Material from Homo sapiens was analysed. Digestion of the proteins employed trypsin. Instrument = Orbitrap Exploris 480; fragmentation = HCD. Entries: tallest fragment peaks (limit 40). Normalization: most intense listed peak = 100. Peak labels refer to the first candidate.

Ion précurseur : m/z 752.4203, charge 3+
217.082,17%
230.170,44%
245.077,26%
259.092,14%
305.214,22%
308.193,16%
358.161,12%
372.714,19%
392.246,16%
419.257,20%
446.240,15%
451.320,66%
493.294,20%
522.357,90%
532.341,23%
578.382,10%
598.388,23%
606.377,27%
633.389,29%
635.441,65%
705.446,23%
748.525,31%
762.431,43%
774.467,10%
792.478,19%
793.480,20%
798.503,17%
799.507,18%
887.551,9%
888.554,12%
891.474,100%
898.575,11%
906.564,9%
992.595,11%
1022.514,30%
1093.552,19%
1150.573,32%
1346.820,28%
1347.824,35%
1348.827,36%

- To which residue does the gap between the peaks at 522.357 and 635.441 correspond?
  The residue mass of leucine or isoleucine (L/I) is 113.084, which matches the gap of 113.084.

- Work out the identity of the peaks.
  217.082: internal DE-CO; 245.077: internal DE; 259.092: internal EE; 305.214: cleaved tag; 358.161: internal LDE; 419.257: b1; 451.320: y1; 522.357: y2; 532.341: b2; 633.389: b3; 635.441: y3; 748.525: y4; 762.431: b4; 891.474: b5; 992.595: y6; 1022.514: b6; 1093.552: b7; 1150.573: b8

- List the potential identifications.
  * [TMTpro]-NLTEEMAGLDEIIAK[TMTpro]	99%
Probable second peptide in the scan: [TMTpro]-STIVSIFK[TMTpro]/2 at m/z 751.98, with 493.294: b2; 598.388: y2; 606.377: b3; 705.446: b4; 792.478: b5; 798.503: y4